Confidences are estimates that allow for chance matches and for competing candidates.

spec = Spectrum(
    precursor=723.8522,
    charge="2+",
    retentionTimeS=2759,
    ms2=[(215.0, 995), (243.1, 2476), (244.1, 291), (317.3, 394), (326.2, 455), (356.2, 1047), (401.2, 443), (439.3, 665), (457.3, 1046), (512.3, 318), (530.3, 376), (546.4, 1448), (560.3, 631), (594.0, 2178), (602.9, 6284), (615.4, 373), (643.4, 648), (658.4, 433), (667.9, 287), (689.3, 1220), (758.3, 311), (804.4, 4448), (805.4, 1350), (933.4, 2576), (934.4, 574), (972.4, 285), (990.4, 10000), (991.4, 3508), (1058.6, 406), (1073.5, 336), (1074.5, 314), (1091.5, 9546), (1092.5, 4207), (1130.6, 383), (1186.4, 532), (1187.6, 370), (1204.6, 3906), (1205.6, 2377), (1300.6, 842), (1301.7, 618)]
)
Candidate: IEITGEDENEAVK
Confidence in the match: 99%
Next best: nothing close
Formula: C60H99N15O26
Monoisotopic mass: 1445.6886 Da
Precursor mass error: +0.9 ppm
Explained intensity: 95%
Bond coverage: 9 of 12
Taxon: Mesomycoplasma hyopneumoniae
Assigned peaks: y9 990.4, y10 1091.5, y11(2+) 602.9, y7 804.4, y10 isotope 1092.5, y11 1204.6, y9 isotope 991.4, y8 933.4, b2 243.1, y11 isotope 1205.6, y11-H2O(2+) 594.0, y10(2+) 546.4, y7 isotope 805.4, y6 689.3, b3 356.2, b4 457.3, a2 215.0, b12 1300.6, b4-H2O 439.3, b6 643.4, y5 560.3, b12 isotope 1301.7, y8 isotope 934.4, y11-H2O 1186.4, y12-H2O(2+) 658.4, y3 317.3, b10 1130.6, a6 615.4, y10-H2O 1073.5, b7 758.3, y9-H2O 972.4

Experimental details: The study's record names Mesomycoplasma hyopneumoniae 232 and Mycoplasma feriruminatoris. Washed cell pellets lysed in urea or SDS (FASP) buffer, reduced, alkylated, digested with Lys-C then trypsin, C18 desalted; nanoLC C18 120 min gradient on LTQ-Orbitrap Velos Pro, positive DDA top-20 CID. Recorded for this sample: strain: 232; material: cells; medium: Hayflick medium without glucose with 0.5% sodium pyruvate; time: 48 h growth. Protein digestion was performed with trypsin. The measurements used LTQ Orbitrap Velos as the mass spectrometer and CID for fragmentation. Low-resolution MS/MS; allow 0.5 m/z on fragment masses.